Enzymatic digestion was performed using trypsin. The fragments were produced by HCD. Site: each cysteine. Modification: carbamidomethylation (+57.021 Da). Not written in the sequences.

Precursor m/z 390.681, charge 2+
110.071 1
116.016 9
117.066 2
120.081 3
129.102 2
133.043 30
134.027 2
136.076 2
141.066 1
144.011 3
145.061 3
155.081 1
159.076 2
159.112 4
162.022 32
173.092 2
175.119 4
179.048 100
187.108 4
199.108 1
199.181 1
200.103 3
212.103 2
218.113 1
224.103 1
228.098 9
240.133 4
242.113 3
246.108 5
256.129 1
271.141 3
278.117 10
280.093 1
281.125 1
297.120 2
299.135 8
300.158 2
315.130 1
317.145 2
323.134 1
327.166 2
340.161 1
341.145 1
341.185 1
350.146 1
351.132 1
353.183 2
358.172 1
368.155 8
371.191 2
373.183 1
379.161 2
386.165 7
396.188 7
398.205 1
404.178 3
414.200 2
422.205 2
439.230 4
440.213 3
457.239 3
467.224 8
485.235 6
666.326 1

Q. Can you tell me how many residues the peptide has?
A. The peptide is 8 residues long.

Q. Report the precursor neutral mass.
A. A neutral mass of 779.347 Da follows from (m/z − 1.00728) × 2.

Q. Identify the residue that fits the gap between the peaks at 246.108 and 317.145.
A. Observed difference: 71.037. Matching residue: alanine (A). Residue mass: 71.037.

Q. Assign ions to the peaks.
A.
y1: 179.05
y2: 278.12
b2: 145.06
b3: 246.11
b4: 317.15
b5: 404.18
b3-18: 228.10
b4-18: 299.14
b5-18: 386.17
b6-18: 485.24
a2: 117.07
a3: 218.11
internal-GT-18: 141.07
internal-TA-18: 155.08
internal-GT: 159.08
internal-SV-28: 159.11
internal-TA: 173.09
internal-SV: 187.11
Imm-C(cam): 133.04

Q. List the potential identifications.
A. SGTASVVC
Match confidence: 0.99

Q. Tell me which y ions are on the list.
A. y1 and y2.

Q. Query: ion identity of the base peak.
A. m/z: 179.048 | Ion: y1 | Description: the last residue (C), charge 1+

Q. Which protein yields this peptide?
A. Immunoglobulin kappa constant (IGKC, P01834), residues 20 to 27 (other genes whose proteins hold it: 1).

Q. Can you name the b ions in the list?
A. b2, b3, b4 and b5.